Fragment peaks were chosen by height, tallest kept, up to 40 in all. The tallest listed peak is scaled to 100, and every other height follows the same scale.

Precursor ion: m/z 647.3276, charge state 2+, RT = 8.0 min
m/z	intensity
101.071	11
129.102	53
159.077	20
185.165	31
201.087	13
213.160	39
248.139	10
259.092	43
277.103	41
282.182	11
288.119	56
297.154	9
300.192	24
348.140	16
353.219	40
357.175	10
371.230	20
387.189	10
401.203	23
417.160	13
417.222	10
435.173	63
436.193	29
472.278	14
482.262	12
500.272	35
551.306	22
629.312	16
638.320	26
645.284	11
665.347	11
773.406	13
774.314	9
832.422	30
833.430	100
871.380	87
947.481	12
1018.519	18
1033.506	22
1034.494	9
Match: QFANPANPAAHR
How sure: moderate, 80%
Could also be: none of these, very weak, 20%
Peak identities:
- 833.430: y8+
- 638.320: parent-H2O++
- 551.306: y5+
- 1018.519: y10+
- 629.312: b6+
- 947.481: y9+
- 101.071: a1+
- 665.347: y6+
- 417.222: y8++
- 248.139: a2+

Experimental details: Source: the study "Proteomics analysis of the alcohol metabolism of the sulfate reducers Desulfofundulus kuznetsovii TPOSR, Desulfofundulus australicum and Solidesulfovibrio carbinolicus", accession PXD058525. Sample details: organism: Desulfofundulus kuznetsovii; strain: TPOSR; material: cells; genotype: wild type; treatment: electron donor: lactate (control); dose: 20 mM; time: mid-exponential phase; setting: 55 °C. Proteolytic enzyme: trypsin. Data were collected with HCD fragmentation on Orbitrap Exploris 480.